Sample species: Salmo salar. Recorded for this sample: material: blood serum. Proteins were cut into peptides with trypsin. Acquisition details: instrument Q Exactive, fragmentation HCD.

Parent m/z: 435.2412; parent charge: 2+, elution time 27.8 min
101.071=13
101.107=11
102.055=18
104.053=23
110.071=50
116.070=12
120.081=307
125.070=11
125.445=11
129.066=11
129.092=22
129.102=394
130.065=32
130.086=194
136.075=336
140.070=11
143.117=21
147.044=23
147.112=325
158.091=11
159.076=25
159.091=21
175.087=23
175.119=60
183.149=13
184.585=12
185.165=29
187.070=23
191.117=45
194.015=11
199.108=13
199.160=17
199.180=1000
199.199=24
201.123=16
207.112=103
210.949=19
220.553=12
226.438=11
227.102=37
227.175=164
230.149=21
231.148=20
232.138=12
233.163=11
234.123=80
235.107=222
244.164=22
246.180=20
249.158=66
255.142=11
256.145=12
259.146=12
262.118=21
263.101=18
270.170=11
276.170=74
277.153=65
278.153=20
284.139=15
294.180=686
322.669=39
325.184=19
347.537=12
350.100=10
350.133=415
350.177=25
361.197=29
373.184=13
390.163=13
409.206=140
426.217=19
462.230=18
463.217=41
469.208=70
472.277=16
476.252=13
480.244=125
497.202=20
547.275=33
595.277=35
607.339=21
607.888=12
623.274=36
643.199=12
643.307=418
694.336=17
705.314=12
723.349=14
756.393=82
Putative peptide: IIYADFK (prob. 0.50); alternatively ILYADFK (prob. 0.50)
Leucine and isoleucine cannot be told apart here.
Measured neutral mass: 868.468 Da
Assignments for the first candidate: 101.107 (imm. K), 120.081 (imm. F), 129.102 (y1-H2O), 130.086 (y1-NH3), 136.075 (imm. Y), 147.112 (y1), 159.076 (int. AD-CO), 187.070 (int. AD), 199.180 (a2), 207.112 (int. YA-CO), 227.175 (b2), 235.107 (int. YA), 263.101 (int. DF), 276.170 (y2-H2O), 277.153 (y2-NH3), 294.180 (y2), 350.133 (int. YAD), 409.206 (y3), 462.230 (y4-H2O), 463.217 (y4-NH3), 480.244 (y4), 497.202 (int. YADF), 643.307 (y5), 756.393 (y6)